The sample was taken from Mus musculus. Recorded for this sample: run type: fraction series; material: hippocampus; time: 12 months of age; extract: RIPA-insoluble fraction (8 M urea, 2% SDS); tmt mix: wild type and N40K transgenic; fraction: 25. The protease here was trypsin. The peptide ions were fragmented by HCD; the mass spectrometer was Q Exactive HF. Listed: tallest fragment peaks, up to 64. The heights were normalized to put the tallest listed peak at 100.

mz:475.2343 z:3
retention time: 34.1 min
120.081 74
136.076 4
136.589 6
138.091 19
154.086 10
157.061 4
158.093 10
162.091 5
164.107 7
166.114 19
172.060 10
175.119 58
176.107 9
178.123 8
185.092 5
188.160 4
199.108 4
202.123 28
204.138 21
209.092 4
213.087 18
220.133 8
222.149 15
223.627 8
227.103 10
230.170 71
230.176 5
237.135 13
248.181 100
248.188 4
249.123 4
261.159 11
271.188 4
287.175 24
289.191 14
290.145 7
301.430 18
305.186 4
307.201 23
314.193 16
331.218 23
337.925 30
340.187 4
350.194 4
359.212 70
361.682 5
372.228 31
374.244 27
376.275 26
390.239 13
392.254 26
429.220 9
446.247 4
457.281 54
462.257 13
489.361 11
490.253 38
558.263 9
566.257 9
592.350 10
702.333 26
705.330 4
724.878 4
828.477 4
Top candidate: [+229.1629]-EMPDFEDRR
Confidence: 99%
Mods: a TMT 6/10/11-plex tag on the N-terminus
Elemental formula: C57[13C]4H95N16[15N]O20S
Calculated monoisotopic mass: 1422.6765 Da
Mass error: +3.2 ppm
Explained intensity: 40%
Cleavages seen: 6 of 8
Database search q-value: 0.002
Source protein: Dedicator of cytokinesis protein 2 (Dock2, Q8C3J5)
Residues: 1620-1628
Observed mass: 1422.681 Da
Order taken from the database: P3-D4, F5-E6
Fragment matches: immonium F = 120.08, y1-NH3 = 158.09, y2++ = 166.11, y1 = 175.12, y3++ = 223.63, cleaved tag = 230.17, y2-NH3 = 314.19, y2 = 331.22, b1 = 359.21, y5++ = 361.68, y3-NH3 = 429.22, y3 = 446.25, a2 = 462.26, b2 = 490.25, y4-NH3 = 558.26, b4 = 702.33, y5-NH3 = 705.33